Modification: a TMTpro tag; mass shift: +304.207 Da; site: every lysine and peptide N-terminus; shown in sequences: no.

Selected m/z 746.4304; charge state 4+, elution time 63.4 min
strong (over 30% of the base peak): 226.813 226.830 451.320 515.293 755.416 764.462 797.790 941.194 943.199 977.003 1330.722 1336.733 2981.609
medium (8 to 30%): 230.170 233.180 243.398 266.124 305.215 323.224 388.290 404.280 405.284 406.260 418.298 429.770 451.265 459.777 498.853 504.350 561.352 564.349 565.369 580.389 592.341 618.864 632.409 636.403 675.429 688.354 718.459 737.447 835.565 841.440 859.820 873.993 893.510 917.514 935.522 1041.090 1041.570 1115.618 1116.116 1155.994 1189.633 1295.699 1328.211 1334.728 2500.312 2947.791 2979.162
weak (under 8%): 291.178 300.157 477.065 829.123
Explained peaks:
451.320: y1 +K
498.853: y3²⁺ +LK
580.389: y4²⁺ +Y
737.447: y7²⁺ +ANE
873.993: y10²⁺ +SAD
797.790: y13³⁺ +PKD
859.820: y14³⁺ +W
406.260: b1 +T
592.341: b2 +W
561.352: b4²⁺ +PK
618.864: b5²⁺ +D
755.416: b8²⁺ +SAD
636.403: y5-NH3²⁺
564.349: a2
305.215: whole tag
Proposed peptide: TWPKDSADANEYLKK (almost certain)
Molecular formula: C111[13C]28H220N24[15N]8O38
Calculated monoisotopic mass: 2981.6968 Da
Intensity explained: 22%
Bonds covered: 8 of 14
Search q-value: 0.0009
Protein: Tail-specific protease (prc, Q6MP94)
Location: 145-159
Stretches of unproven order: P3-K4, S6-D8, A9-E11, L13-K14

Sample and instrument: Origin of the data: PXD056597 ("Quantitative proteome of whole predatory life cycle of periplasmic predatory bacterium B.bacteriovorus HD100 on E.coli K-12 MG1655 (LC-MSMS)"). Sample species: Bdellovibrio bacteriovorus HD100. Sample details: strain: HD100 and K-12 MG1655; material: cell pellet; genotype: wild type; medium: Ca/HEPES buffer. The digest was prepared with trypsin. MS/MS acquired on Orbitrap Fusion Lumos.